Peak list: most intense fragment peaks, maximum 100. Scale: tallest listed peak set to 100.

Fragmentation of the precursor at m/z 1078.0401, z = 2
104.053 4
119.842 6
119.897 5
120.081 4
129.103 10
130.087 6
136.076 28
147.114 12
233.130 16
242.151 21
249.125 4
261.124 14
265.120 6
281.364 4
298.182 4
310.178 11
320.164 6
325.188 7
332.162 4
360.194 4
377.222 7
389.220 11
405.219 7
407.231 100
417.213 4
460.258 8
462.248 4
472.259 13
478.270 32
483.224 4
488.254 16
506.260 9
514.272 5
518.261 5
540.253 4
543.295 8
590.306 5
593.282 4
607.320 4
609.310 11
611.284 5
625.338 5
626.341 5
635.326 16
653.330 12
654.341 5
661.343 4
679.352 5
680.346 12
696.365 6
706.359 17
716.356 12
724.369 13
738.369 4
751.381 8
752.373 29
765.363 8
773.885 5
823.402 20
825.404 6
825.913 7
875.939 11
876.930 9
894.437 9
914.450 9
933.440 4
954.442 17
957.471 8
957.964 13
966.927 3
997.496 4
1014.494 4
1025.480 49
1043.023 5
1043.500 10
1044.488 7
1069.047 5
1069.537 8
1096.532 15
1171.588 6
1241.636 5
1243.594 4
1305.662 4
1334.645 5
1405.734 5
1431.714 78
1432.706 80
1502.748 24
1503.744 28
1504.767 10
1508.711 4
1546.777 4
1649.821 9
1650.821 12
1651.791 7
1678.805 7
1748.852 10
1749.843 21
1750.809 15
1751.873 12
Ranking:
1. AGLYTFAPYKEYAAMAPYK: 99%
PTMs: none | Molecular formula: C104H147N21O27S | Precursor error: +7.4 ppm | Explained intensity: 74% | Cleavages seen: 16 of 18 | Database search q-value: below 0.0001 | Source protein: OmpA-like domain-containing protein (C3Y92_01590, A0A4V0YQE3) | Neutral mass: 2154.066 Da | Order taken from the database: A1-L3
Fragment annotation: 104.053 (immonium M), 120.081 (immonium F), 129.103 (y1-H2O), 130.087 (y1-NH3), 136.076 (immonium Y), 147.114 (y1), 233.130 (internal PY-CO), 242.151 (b3), 249.125 (internal TF), 261.124 (internal PY), 265.120 (internal YT), 310.178 (y2), 320.164 (internal TFA), 332.162 (internal APY), 377.222 (a4), 389.220 (y3-H2O), 405.219 (b4), 407.231 (y3), 417.213 (internal TFAP), 460.258 (y4-H2O), 478.270 (y4), 483.224 (internal YTFA), 488.254 (b5-H2O), 506.260 (b5), 518.261 (internal PYKE), 609.310 (y5), 625.338 (a6), 635.326 (b6-H2O), 653.330 (b6), 680.346 (y6), 706.359 (b7-H2O), 716.356 (y12²⁺), 724.369 (b7), 738.369 (b13²⁺), 751.381 (y7), 765.363 (b14-NH3²⁺), 773.885 (b14²⁺), 825.404 (y14²⁺), 825.913 (y14²⁺ 13C), 875.939 (y15²⁺), 914.450 (y8), 957.471 (y16²⁺), 957.964 (y16²⁺ 13C), 1025.480 (y9-H2O), 1043.500 (y9), 1069.047 (parent-H2O²⁺), 1069.537 (parent-NH3²⁺), 1171.588 (y10), 1241.636 (b11), 1334.645 (y11), 1431.714 (y12), 1432.706 (y12 13C), 1502.748 (y13), 1503.744 (y13 13C), 1546.777 (b14), 1649.821 (y14), 1650.821 (y14 13C), 1748.852 (b16), 1749.843 (b16 13C)

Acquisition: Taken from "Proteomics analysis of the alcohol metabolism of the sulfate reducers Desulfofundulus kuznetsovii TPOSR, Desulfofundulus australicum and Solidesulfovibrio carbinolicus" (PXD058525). Conditions of this sample: material: cells; genotype: wild type; treatment: electron donor: methanol; dose: 20 mM; medium: sulfate basal medium with cobalt and vitamin B12; time: mid-exponential phase. The peptides result from digestion with trypsin. For these measurements the instrument was Orbitrap Exploris 480 and fragmentation was done by HCD.